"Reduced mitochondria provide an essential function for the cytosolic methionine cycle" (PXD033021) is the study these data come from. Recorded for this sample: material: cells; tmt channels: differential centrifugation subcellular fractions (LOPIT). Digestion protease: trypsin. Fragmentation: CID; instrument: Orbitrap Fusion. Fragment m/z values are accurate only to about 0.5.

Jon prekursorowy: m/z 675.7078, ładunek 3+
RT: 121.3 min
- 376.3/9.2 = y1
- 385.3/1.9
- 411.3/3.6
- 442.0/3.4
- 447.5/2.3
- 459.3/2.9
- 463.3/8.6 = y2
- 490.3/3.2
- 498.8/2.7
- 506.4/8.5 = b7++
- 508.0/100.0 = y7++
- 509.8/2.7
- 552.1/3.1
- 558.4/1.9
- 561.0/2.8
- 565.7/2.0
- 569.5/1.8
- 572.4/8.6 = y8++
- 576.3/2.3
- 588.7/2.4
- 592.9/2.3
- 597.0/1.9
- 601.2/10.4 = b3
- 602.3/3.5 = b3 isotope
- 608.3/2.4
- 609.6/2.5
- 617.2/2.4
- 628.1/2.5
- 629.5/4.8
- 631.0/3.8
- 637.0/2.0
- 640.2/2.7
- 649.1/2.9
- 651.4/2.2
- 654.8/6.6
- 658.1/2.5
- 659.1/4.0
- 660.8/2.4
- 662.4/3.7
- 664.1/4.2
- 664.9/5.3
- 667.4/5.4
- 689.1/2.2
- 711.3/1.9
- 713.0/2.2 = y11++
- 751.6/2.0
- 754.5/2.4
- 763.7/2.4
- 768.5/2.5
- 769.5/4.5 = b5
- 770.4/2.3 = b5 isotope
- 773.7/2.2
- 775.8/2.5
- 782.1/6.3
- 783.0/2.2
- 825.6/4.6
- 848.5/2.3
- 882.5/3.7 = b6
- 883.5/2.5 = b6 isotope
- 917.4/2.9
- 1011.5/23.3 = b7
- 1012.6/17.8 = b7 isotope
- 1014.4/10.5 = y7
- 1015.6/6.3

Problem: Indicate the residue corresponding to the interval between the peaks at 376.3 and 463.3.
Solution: A difference of 87.0 is observed; it matches serine (S), residue mass 87.0.

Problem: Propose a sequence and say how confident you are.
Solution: (tmt)-NAWPALEPPEDLSK(tmt) [secure]

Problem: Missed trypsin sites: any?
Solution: Missed cleavages: none.

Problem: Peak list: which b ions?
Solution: b3, b5, b6 and b7.

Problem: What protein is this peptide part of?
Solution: Actin binding protein (PAPYR_5280, A0ABQ8UHQ0), residues 273 to 286.